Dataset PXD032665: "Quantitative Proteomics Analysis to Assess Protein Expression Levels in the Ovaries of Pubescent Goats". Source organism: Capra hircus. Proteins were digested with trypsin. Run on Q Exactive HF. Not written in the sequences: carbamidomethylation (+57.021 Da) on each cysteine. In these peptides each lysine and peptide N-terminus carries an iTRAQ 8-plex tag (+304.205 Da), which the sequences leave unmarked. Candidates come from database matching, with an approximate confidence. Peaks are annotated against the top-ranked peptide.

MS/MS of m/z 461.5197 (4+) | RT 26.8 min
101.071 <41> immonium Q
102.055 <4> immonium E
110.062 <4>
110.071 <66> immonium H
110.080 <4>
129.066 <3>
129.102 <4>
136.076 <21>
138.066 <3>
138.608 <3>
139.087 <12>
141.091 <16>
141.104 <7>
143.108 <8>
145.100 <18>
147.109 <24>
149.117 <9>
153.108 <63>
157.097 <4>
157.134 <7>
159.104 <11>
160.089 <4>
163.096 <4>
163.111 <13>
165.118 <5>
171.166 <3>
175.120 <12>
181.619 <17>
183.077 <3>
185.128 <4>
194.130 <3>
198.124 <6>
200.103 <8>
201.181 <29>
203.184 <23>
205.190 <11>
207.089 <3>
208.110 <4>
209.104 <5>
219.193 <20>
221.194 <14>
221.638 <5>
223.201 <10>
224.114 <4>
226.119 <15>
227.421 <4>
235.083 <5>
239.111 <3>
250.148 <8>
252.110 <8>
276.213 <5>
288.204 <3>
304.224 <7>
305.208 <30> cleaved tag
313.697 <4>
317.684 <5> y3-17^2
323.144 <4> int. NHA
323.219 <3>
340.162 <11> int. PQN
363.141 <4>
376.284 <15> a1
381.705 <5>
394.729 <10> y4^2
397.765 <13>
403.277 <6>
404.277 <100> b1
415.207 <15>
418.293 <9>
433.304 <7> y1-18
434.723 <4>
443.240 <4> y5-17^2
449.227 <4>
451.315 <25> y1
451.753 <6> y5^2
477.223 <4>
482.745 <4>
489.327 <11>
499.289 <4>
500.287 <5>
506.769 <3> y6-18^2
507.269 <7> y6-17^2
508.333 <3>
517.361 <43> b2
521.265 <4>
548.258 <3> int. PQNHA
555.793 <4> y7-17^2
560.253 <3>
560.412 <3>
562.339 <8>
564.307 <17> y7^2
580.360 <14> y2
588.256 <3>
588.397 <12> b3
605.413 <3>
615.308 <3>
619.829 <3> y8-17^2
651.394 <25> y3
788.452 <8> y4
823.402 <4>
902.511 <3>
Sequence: VLAQPQNHAEK
Posterior probability: 0.99
PTMs: only the fixed ones
Molecular formula: C67[13C]14H135N23[15N]2O23
Calculated monoisotopic mass: 1842.0573 Da
Precursor error: -4.1 ppm
Cleavages seen: 9 of 10
Order taken from the database: P5-Q6